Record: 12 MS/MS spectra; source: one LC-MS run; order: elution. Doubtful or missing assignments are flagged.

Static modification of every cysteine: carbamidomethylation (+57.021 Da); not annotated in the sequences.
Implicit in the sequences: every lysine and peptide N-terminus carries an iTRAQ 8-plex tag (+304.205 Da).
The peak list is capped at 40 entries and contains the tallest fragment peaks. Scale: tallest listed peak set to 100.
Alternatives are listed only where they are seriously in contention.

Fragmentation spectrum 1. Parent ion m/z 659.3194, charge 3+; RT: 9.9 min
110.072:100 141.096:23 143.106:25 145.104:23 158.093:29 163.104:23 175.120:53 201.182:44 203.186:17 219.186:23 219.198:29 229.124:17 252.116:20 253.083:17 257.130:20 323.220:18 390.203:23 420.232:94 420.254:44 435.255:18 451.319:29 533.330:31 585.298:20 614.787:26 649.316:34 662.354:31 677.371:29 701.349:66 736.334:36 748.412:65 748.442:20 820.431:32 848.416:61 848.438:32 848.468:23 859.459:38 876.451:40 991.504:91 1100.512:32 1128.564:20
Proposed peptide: DLEGEHDQAGQFVAR - almost certain, 99%
Order not shown by the fragments: G4-E5, G10-A14
What each peak is: 110.07 is Imm-H | 158.09 is y1-NH3 | 175.12 is y1 | 420.23 is b1 | 533.33 is b2 | 614.79 is b8++ | 662.35 is b3 | 677.37 is y6 | 748.41 is y7 | 820.43 is a5 | 848.44 is b5 | 859.46 is y8-NH3 | 876.45 is y8 | 991.50 is y9 | 1100.51 is b7 | 1128.56 is y10

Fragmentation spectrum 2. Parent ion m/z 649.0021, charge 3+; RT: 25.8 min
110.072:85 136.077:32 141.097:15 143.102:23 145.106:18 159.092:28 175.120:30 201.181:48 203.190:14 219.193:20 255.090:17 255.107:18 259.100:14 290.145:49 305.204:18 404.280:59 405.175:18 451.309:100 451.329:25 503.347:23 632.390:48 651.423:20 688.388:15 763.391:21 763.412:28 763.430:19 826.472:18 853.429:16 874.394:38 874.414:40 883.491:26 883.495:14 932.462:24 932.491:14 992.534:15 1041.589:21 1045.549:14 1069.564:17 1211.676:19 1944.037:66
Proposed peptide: TELDHLEDDVVISR - highly likely, 90%
Organism: Arachis hypogaea
Order not shown by the fragments: T1-D4, E7-D8, D9-S13
What each peak is: 110.07 is Imm-H | 175.12 is y1 | 688.39 is y6 | 763.41 is b4 | 932.46 is y8 | 1045.55 is y9
Likely co-fragmented peptide: VVEHGGWPSWVDDR/3 at m/z 648.31, with 290.15 is y2 | 405.18 is y3 | 503.35 is b2 | 632.39 is b3 | 826.47 is b5 | 883.49 is b6 | 1069.56 is b7

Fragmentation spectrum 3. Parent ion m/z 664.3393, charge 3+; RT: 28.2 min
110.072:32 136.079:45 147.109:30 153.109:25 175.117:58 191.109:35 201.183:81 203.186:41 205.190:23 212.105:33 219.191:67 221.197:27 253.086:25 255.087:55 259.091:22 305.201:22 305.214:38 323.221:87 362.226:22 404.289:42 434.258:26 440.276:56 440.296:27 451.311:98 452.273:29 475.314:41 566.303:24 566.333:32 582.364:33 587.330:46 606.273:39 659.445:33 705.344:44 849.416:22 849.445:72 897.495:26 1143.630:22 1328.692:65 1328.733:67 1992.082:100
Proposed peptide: FNPGEPNLLVASASDR - highly likely, 90%
Order not shown by the fragments: G4-E5, P6-L9, A11-D15
What each peak is: 175.12 is y1 | 452.27 is b1 | 566.33 is b2 | 606.27 is y6 | 705.34 is y7 | 849.45 is b5 | 1328.69 is y13

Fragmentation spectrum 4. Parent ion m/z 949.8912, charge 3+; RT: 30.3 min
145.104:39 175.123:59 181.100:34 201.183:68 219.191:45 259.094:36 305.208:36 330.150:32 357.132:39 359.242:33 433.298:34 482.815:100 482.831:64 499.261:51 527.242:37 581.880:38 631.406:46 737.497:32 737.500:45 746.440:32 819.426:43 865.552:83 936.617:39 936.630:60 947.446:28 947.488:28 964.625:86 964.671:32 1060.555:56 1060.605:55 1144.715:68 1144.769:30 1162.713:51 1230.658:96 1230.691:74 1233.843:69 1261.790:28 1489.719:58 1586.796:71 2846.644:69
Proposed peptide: KAGVPTVPGSDGLLQTTEEAIR - highly likely, 90%
Order not shown by the fragments: A2-G3, P5-T6, P8-D11, G12-L13, T16-E19, A20-R22
What each peak is: 359.24 is y3 | 433.30 is b3++ | 482.83 is b4++ | 527.24 is int PGSDGL | 581.88 is b6++ | 631.41 is b7++ | 737.50 is b1 | 819.43 is y7 | 947.49 is y8 | 964.63 is b4 | 1060.56 is y9 | 1144.72 is b6-H2O | 1230.66 is y11 | 1261.79 is b7 | 1586.80 is y15

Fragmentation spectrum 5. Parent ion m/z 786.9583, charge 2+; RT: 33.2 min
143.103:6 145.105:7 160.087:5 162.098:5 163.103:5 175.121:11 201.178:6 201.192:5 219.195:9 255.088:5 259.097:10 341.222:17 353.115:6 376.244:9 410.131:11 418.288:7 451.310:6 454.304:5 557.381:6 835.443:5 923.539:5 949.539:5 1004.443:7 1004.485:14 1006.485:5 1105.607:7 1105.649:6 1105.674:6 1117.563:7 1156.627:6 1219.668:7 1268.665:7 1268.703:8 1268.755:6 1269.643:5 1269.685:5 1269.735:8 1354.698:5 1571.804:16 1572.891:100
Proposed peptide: YGVSLVFTQVR - highly likely, 90%
Order not shown by the fragments: G2-V3, S4-V6, F7-V10
What each peak is: 175.12 is y1 | 923.54 is b6 | 949.54 is y8 | 1105.65 is y10

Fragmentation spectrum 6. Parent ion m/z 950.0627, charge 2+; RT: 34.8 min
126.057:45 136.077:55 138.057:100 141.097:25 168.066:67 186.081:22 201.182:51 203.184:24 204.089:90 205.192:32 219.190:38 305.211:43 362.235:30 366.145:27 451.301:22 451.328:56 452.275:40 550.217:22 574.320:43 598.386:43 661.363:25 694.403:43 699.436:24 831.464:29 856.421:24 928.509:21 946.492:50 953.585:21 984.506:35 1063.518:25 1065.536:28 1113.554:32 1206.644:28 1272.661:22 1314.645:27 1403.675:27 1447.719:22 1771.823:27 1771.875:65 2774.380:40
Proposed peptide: FLEHDFLLEK - more likely than not, 70%; or FIEHDFLLEK - less likely, 20%
What each peak is, assuming the first: 305.21 is tag ion | 452.28 is b1 | 694.40 is b3 | 831.46 is b4 | 946.49 is b5 | 953.59 is y5 | 1206.64 is b7

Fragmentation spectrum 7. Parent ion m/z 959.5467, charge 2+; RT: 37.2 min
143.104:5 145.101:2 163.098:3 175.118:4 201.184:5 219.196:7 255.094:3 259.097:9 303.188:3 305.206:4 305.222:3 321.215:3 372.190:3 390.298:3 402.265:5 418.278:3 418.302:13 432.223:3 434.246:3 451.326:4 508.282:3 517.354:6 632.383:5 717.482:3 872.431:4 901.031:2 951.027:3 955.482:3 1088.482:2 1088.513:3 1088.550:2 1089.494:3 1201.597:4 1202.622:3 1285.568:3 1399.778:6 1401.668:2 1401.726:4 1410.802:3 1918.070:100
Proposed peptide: IVSLLSESYNPHVR - almost certain, 99%
Order not shown by the fragments: S3-L4, S6-E7, S8-N10, P11-V13
What each peak is: 175.12 is y1 | 390.30 is a1 | 418.30 is b1 | 717.48 is b4 | 872.43 is y7 | 951.03 is parent-NH3++ | 1088.51 is y9 | 1201.60 is y10 | 1401.73 is y12 | 1410.80 is b10 | 1918.07 is parent

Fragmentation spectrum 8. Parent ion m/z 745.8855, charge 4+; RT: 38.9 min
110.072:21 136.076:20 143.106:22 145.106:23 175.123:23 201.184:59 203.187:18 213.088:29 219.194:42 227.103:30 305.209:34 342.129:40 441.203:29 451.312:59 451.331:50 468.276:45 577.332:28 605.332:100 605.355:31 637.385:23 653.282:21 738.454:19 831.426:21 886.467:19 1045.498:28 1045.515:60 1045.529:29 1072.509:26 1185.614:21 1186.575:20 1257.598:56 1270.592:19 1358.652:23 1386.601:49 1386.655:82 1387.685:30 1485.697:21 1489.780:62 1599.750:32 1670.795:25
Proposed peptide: YHPEVDPDEVNALAQLM[+15.9949]TWK - almost certain, 99%
Order not shown by the fragments: P3-E4, V5-D6, P7-D8, L13-M17
What each peak is: 110.07 is Imm-H | 136.08 is Imm-Y | 227.10 is int PE | 305.21 is tag ion | 342.13 is int PDE | 451.31 is y1 | 468.28 is b1 | 577.33 is a2 | 605.33 is b2 | 637.39 is y2 | 738.45 is y3 | 831.43 is b4 | 1045.53 is b6 | 1257.60 is b8 | 1358.65 is a9 | 1386.66 is b9 | 1485.70 is b10 | 1599.75 is b11 | 1670.80 is b12

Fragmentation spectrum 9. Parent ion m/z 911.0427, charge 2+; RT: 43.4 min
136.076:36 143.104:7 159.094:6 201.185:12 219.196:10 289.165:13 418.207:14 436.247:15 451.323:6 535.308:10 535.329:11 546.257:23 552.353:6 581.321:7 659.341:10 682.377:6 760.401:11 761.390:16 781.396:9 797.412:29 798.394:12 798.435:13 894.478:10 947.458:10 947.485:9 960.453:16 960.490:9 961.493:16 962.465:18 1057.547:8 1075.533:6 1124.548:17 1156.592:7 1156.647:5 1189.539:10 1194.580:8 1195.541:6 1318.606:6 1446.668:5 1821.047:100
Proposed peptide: FEAEIYVLTK - almost certain, 99%
Order not shown by the fragments: F1-E2, A3-E4, V7-T9
What each peak is: 136.08 is Imm-Y | 451.32 is y1 | 535.33 is y2-NH3 | 581.32 is b2 | 781.40 is b4 | 894.48 is b5 | 1057.55 is b6 | 1821.05 is parent
Likely co-fragmented peptide: MVFDYYASGAEDQWTLQENR/3 at m/z 909.77, with 546.26 is y4 | 659.34 is y5 | 797.41 is b4 | 1194.58 is b7

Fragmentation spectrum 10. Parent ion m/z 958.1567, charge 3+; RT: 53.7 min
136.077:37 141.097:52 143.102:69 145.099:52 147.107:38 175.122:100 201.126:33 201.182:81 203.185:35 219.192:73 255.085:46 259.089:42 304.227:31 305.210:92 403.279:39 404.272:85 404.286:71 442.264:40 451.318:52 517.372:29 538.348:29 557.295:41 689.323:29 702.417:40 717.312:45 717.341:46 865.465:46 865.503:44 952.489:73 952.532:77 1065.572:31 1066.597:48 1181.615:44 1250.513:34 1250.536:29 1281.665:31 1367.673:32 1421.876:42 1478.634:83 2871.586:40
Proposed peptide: HDCVFGDDLDLSEISYVSEVLR - highly likely, 90%
Organism: Arachis hypogaea
Order not shown by the fragments: V4-D8, L9-D10, S12-S15, V17-L21
What each peak is: 136.08 is Imm-Y | 175.12 is y1 | 305.21 is tag ion | 442.26 is b1 | 557.30 is b2 | 689.32 is a3 | 702.42 is y6 | 717.34 is b3 | 865.47 is y7 | 1250.54 is b8 | 1281.67 is y11 | 1478.63 is b10

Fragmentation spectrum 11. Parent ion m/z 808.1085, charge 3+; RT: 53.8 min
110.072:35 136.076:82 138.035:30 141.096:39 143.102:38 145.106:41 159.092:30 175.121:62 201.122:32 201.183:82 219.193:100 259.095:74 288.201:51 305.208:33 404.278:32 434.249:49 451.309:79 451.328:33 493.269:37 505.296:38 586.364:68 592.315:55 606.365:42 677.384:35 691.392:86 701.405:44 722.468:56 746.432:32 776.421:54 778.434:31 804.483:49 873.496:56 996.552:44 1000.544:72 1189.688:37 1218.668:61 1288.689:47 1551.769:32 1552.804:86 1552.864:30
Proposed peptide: EASVISMGTEIGELDLANIR - almost certain, 99%
Order not shown by the fragments: S6-I11, G12-L14, L16-N18
What each peak is: 175.12 is y1 | 288.20 is y2 | 434.25 is b1 | 505.30 is b2 | 586.36 is y5 | 592.32 is b3 | 691.39 is b4 | 701.41 is y6 | 804.48 is b5 | 873.50 is b6-H2O | 1000.54 is y9

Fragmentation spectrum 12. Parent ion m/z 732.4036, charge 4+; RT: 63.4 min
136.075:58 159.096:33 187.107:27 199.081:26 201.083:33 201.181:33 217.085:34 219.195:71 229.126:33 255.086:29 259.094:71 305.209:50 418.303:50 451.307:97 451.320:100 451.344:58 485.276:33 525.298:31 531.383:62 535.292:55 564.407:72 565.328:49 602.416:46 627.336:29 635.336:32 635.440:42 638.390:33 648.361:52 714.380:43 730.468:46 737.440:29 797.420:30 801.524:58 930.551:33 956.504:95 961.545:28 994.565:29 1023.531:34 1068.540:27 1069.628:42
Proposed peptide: LLAAGAEQAVDYITEDVEVAIK - highly likely, 90%
Organism: Arachis hypogaea
Order not shown by the fragments: A4-G5, Q8-V19
What each peak is: 136.08 is Imm-Y | 418.30 is b1 | 451.32 is y1 | 531.38 is b2 | 564.41 is y2 | 602.42 is b3 | 635.44 is y3 | 730.47 is b5 | 801.52 is b6 | 930.55 is b7

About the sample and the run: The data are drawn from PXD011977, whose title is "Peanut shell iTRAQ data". The biological source of the sample is Arachis hypogaea. Recorded for this sample: run type: fraction series; material: shell; extract: high-pH reversed-phase peptide fraction; itraq channels: mixed treatment conditions. Peptides were produced with trypsin as the protease. Spectra were acquired on TripleTOF 5600.